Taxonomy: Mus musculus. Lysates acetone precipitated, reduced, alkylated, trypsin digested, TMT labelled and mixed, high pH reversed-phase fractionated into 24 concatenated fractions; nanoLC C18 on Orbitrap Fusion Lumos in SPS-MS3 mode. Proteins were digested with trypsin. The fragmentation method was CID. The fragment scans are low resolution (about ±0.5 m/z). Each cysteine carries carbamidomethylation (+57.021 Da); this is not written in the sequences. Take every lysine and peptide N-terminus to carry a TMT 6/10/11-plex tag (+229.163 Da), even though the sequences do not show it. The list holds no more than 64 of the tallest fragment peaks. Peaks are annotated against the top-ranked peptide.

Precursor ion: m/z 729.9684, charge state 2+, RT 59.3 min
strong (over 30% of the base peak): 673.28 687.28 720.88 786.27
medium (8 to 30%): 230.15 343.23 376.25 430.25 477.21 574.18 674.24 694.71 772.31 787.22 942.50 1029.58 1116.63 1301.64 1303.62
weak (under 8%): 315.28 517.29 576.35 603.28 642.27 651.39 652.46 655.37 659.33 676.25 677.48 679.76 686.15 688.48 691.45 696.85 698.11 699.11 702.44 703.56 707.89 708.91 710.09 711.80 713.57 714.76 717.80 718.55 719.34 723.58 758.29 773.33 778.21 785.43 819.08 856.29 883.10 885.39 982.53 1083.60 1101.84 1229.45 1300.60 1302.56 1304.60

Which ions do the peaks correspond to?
{"376.25": "y1 +K", "477.21": "y2 +T", "576.35": "y3 +V", "673.28": "y4 +P", "772.31": "y5 +V", "885.39": "y6 +I", "942.50": "y7 +G", "1029.58": "y8 +S", "1116.63": "y9 +S", "343.23": "b1 +L", "430.25": "b2 +S", "517.29": "b3 +S", "574.18": "b4 +G", "687.28": "b5 +I", "786.27": "b6 +V", "982.53": "b8 +PV", "1083.60": "b9 +T", "655.37": "y4-H2O", "315.28": "a1", "659.33": "a5", "720.88": "prec-H2O++", "674.24": "y4 M+1", "773.33": "y5 M+1", "787.22": "b6 M+1"}

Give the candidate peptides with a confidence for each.
LSSGIVPVTK (confident, 99%)

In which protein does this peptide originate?
Phostensin (Ppp1r18, Q8BQ30), residues 283 to 292.